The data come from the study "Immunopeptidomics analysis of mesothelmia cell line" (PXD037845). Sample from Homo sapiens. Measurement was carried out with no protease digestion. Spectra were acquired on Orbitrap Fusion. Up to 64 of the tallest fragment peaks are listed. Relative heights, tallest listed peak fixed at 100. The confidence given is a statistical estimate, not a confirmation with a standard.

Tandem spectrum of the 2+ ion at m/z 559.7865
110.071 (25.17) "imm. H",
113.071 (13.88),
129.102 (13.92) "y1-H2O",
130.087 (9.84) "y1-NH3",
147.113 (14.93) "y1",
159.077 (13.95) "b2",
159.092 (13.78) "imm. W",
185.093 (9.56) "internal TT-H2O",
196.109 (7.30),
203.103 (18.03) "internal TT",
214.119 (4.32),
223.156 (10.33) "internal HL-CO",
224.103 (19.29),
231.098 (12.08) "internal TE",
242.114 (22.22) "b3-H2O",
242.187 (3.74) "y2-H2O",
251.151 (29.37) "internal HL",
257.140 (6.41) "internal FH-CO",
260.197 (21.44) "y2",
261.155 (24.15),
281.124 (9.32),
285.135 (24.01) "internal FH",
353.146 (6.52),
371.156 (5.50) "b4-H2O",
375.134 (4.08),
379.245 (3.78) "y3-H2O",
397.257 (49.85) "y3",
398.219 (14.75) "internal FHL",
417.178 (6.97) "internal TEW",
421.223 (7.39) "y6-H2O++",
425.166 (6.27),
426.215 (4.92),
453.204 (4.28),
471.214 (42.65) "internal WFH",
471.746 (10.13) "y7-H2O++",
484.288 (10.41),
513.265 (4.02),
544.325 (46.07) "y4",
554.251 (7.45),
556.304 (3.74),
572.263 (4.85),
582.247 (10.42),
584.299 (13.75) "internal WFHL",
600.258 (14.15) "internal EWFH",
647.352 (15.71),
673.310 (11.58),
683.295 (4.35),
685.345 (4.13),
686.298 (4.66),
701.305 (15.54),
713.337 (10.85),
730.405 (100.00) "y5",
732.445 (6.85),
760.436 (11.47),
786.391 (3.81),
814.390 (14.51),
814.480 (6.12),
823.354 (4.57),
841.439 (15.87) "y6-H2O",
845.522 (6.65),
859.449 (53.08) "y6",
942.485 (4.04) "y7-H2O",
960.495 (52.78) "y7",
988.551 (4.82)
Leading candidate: GTTEWFHLK
Estimated confidence: 0.99
Mods: none
Elemental formula: C53H75N13O14
Calculated mass: 1117.5556 Da
Precursor error: +2.5 ppm
Bond coverage: 7 of 8
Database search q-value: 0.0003
Protein: Protein unc-13 homolog D (UNC13D, Q70J99)
Position in protein: 465-473
Residues the ladder does not order: G1-T2